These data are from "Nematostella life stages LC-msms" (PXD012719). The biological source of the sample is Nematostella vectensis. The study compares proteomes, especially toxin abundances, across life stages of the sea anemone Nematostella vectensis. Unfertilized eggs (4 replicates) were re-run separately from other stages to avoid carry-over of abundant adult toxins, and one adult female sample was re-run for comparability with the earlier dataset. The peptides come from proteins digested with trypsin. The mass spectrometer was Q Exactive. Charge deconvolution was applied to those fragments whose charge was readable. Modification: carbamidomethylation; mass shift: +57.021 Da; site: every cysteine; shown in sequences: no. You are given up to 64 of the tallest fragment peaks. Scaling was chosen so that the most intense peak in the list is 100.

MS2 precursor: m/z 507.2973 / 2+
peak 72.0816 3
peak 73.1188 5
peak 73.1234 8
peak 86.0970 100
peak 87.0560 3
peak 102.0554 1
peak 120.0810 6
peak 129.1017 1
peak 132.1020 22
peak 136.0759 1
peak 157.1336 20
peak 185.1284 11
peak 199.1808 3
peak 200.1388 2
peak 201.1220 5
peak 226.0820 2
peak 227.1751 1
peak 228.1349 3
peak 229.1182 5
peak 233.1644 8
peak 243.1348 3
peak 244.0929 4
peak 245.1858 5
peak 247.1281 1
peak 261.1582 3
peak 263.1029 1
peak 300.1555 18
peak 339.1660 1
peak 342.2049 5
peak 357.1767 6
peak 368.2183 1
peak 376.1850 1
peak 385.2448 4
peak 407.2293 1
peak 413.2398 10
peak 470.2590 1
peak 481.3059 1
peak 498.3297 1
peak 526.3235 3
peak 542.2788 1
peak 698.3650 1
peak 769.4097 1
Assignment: ALDLIENLL, probability 99%
PTMs: none
Calculated mass: 1012.5805 Da
Error: -0.4 ppm
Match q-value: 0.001
Species: Nematostella vectensis
Precursor neutral mass: 1012.580 Da
Peptide ends: one end was not made by the enzyme
Peak annotations:
y1	132.1020
y2	245.1858
b2	185.1284
b3	300.1555
b4	413.2398
b5	526.3235
b7	769.4097
y2-H2O	227.1751
y3-NH3	342.2049
y4-H2O	470.2590
a2	157.1336
a4	385.2448
a5	498.3297
int NL-CO	200.1388
int LD-CO	201.1220
int EN-H2O	226.0820
int NL	228.1349
int LD	229.1182
int IE	243.1348
int EN	244.0929
int IEN-H2O	339.1660
int IEN	357.1767
immonium L/I	86.0970
immonium N	87.0560
immonium E	102.0554